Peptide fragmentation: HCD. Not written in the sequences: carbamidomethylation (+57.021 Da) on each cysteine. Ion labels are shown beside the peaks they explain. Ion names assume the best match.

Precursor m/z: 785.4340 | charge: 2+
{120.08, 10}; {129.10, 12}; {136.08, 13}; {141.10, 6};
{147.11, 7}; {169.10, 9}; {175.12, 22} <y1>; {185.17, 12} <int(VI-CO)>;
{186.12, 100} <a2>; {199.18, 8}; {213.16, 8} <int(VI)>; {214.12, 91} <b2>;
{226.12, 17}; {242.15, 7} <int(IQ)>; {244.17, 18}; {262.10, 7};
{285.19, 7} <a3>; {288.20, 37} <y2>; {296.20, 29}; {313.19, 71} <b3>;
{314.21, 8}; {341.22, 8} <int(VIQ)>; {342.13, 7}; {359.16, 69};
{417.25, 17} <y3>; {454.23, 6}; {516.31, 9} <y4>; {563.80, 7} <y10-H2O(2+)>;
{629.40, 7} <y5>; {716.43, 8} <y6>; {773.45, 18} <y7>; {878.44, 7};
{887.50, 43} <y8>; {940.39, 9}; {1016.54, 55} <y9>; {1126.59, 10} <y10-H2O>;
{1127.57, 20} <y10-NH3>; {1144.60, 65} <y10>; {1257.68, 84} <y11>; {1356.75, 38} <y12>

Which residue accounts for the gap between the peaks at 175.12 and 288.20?
The residue matching the gap of 113.08 is leucine or isoleucine (L/I), residue mass 113.08.

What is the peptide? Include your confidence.
NVVIQENGSLVEIR (confidence 0.99)